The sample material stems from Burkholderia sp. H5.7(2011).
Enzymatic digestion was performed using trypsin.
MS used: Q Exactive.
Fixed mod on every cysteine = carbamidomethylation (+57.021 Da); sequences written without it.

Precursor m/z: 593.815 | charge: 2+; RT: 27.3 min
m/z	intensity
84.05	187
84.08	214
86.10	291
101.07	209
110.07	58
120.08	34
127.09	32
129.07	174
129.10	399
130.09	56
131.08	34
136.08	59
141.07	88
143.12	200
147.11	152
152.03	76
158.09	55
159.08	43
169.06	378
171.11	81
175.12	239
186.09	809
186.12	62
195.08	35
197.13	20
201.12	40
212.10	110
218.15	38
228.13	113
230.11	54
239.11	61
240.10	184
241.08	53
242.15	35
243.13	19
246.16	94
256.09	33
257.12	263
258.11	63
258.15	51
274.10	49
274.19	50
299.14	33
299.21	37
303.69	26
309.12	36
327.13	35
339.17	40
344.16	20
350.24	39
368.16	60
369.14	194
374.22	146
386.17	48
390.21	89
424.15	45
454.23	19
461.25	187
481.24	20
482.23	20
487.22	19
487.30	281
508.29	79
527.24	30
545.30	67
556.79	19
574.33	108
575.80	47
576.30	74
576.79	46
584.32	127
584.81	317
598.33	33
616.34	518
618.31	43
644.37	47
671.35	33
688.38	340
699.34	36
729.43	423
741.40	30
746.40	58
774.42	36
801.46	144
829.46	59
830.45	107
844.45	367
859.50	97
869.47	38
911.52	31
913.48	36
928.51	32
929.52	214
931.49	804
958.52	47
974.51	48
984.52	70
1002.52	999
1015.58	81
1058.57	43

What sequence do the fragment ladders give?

The precursor ion (m/z 593.815, charge 2+) has a neutral mass of 1185.615 Da.

The y series goes from the C-terminus, and its starting value is water plus a proton (19.018):
y1 175.12: +156.10 = R
y2 246.16: +71.04 = A
y4 390.21: +144.05 = maybe G + S; order not shown
y5 461.25: +71.04 = A
y6 574.33: +113.08 = L/I
y7 688.38: +114.05 = N
y8 801.46: +113.08 = L/I
y9 929.52: +128.06 = Q
y10 1058.57: +129.05 = E
From the last y ion up to MH+: 128.05 = Q

b series (read from the N-terminus; start 1.007, a proton):
b2 258.11: +257.10 = maybe A + W, or C(+57.02) + P, or E + Q; order not shown
b3 386.17: +128.06 = Q

Result: QEQLNLA<144.05>AR, incomplete where a mass is shown. L is written for L/I.

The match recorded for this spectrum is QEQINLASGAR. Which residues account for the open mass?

The gap of 144.05 is SG, calculated 144.053.
Peptide mass: 1185.610 Da (calculated).

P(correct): 99%
Explained peaks: 84.05 = imm(E-H2O) | 86.10 = imm(L/I) | 101.07 = a(1) | 158.09 = y(1)-NH3 | 175.12 = y(1) | 230.11 = a(2) | 240.10 = b(2)-H2O | 241.08 = b(2)-NH3 | 246.16 = y(2) | 258.11 = b(2) | 368.16 = b(3)-H2O | 369.14 = b(3)-NH3 | 386.17 = b(3) | 390.21 = y(4) | 461.25 = y(5) | 481.24 = b(4)-H2O | 482.23 = b(4)-NH3 | 574.33 = y(6) | 584.81 = parent-H2O²⁺ | 671.35 = y(7)-NH3 | 688.38 = y(7) | 801.46 = y(8) | 929.52 = y(9) | 1058.57 = y(10)
Likely co-fragmented peptide: GQASDIEIQAR (2+, m/z 594.31): 186.09 = b(2) | 257.12 = b(3) | 344.16 = b(4) | 374.22 = y(3) | 487.30 = y(4) | 616.34 = y(5) | 729.43 = y(6) | 844.45 = y(7) | 931.49 = y(8) | 1002.52 = y(9)